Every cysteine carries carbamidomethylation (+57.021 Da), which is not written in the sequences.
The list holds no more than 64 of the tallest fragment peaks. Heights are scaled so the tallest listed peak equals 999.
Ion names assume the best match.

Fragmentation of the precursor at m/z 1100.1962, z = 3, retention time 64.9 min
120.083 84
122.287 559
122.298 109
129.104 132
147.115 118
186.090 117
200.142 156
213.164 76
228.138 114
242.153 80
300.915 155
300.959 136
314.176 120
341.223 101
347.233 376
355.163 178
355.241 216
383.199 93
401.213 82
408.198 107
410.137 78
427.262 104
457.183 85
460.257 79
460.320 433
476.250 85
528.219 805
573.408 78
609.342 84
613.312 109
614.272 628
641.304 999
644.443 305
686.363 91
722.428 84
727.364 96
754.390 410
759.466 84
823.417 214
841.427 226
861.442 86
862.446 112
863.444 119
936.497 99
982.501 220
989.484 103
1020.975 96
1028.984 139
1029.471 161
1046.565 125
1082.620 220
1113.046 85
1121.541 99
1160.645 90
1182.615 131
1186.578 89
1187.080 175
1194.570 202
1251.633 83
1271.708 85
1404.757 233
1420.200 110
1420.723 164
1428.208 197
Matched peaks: 147.115 (y1 +K) | 460.257 (y4 +GQQ) | 1028.984 (y18^2) | 1194.570 (y21^2 +FAL) | 1428.208 (y25^2) | 186.090 (b2 +GQ) | 129.104 (y1-18) | 120.083 (imm F)
Peptide call: GQGSNPEQLFALGYSACFNSALEHIM(ox)GQQK - 60%
Measured neutral mass: 3297.567 Da

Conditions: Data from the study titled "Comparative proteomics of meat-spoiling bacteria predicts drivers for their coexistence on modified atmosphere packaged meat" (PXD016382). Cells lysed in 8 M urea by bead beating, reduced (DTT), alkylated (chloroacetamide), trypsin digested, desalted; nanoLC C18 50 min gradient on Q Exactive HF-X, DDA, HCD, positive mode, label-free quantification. Recorded for this sample: material: bacterial cells; medium: meat simulation medium; time: exponential growth phase. Digestion of the proteins employed trypsin. Fragmentation by HCD; spectra measured on Q Exactive HF-X.